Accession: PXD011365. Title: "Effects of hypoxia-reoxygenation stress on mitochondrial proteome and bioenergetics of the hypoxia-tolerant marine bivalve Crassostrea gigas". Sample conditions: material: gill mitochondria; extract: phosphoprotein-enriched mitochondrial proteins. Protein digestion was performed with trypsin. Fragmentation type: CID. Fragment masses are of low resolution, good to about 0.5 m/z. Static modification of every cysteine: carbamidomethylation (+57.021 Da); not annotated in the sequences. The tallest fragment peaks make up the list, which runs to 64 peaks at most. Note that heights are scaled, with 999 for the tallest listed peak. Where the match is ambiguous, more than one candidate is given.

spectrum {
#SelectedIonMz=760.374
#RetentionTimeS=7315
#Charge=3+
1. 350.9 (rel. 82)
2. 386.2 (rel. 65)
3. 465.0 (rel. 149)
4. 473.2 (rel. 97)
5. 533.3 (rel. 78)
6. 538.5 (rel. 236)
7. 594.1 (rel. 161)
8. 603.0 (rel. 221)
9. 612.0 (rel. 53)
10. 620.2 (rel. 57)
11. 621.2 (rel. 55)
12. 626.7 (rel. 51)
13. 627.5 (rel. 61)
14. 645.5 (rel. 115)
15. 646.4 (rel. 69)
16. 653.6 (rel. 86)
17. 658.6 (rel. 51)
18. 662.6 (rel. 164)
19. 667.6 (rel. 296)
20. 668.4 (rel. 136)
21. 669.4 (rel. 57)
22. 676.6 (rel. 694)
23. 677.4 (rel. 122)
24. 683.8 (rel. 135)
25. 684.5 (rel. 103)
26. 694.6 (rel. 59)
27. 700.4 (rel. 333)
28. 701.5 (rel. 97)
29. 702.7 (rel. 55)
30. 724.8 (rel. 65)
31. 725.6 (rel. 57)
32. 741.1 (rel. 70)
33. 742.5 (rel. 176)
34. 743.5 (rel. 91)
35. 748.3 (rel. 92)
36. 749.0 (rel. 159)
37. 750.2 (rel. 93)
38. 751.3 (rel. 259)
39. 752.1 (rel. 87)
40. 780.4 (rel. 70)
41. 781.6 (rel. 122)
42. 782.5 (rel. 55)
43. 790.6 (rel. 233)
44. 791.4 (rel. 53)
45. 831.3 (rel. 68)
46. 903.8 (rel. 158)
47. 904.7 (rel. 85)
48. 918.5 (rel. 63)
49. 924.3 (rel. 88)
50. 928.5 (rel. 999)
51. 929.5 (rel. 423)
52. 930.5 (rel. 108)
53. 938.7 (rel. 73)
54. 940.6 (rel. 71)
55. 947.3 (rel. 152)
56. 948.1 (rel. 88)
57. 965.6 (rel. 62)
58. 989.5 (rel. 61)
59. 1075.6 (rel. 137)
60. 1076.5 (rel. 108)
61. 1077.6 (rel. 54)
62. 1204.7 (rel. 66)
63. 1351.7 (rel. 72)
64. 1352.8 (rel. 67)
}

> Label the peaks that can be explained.
700.4 (y6+), 350.9 (y6++), 831.3 (y7+ +M), 928.5 (y8+ +P), 465.0 (y8++), 1075.6 (y9+ +F), 684.5 (b6+), 386.2 (b7++ +S), 918.5 (b8+ +F), 989.5 (b9+ +A), 1204.7 (b11+ +SQ), 1351.7 (b12+ +F), 676.6 (b12++), 724.8 (b13++ +P), 790.6 (b14++ +M), 924.3 (b17++ +PGL), 781.6 (b14-H2O++), 538.5 (y9++ or b10++), 701.5 (y6+ isotope), 929.5 (y8+ isotope), 1352.8 (b12+ isotope)

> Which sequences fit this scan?
LRGEVESFASQFPMPGLEER (confidence 99%)